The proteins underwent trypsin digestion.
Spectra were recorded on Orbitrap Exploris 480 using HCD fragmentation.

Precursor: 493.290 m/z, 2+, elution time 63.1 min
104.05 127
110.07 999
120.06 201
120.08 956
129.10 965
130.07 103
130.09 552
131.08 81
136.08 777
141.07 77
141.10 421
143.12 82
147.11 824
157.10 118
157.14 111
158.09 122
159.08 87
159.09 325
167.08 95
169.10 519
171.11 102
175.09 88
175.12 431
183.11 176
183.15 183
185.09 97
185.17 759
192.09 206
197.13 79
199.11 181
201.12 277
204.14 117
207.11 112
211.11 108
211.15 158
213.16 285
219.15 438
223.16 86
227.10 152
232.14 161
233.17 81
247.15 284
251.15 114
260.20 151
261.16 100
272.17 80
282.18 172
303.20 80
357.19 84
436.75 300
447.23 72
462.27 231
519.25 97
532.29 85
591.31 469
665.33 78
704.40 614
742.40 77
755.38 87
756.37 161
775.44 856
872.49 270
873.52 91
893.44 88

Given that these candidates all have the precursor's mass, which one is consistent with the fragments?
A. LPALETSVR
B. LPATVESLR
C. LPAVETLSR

The answer is LPALETSVR, option A. Matched b and y ions stand at 9 for A, 7 for B and 7 for C.

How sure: 99%
Assignments:
158.09 y(1)-NH3
175.12 y(1)
183.15 a(2)
211.15 b(2)
282.18 b(3)
436.75 y(8)++
462.27 y(4)
591.31 y(5)
704.40 y(6)
775.44 y(7)
872.49 y(8)